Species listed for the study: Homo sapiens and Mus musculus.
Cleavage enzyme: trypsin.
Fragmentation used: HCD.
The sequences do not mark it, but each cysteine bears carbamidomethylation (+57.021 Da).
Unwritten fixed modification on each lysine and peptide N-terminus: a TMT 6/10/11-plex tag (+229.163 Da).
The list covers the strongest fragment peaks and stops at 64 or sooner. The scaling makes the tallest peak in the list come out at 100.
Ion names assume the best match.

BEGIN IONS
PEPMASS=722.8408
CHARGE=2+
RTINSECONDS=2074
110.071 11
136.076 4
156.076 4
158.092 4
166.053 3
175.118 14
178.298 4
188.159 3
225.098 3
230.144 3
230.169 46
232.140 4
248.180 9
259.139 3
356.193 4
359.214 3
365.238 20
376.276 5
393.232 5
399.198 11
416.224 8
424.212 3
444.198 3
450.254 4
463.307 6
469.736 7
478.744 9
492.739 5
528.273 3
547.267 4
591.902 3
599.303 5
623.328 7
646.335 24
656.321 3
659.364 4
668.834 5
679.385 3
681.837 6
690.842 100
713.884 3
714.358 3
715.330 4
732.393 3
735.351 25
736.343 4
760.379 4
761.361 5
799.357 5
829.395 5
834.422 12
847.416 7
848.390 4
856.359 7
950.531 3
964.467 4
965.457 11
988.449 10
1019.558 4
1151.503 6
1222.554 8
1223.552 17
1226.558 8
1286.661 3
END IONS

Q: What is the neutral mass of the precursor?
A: Applying (m/z − 1.00728) × 2 yields 1443.667 Da.

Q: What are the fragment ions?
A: 136.076 -> Imm-Y | 158.092 -> y1-NH3 | 175.118 -> y1 | 230.169 -> intact tag | 232.140 -> y2 | 365.238 -> a1 | 393.232 -> b1 | 399.198 -> y4-NH3 | 416.224 -> y4 | 450.254 -> b2 | 547.267 -> y5 | 646.335 -> y6 | 690.842 -> parent-CH4SO++ | 735.351 -> b5-CH4SO | 761.361 -> y7 | 799.357 -> b5 | 834.422 -> b6-CH4SO | 848.390 -> y8 | 965.457 -> b7-CH4SO | 988.449 -> y10-CH4SO

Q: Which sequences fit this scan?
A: YGM(ox)SDVMPSGR (very high)

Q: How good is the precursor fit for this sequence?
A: The computed m/z is 722.8417; the error is therefore -1.3 ppm.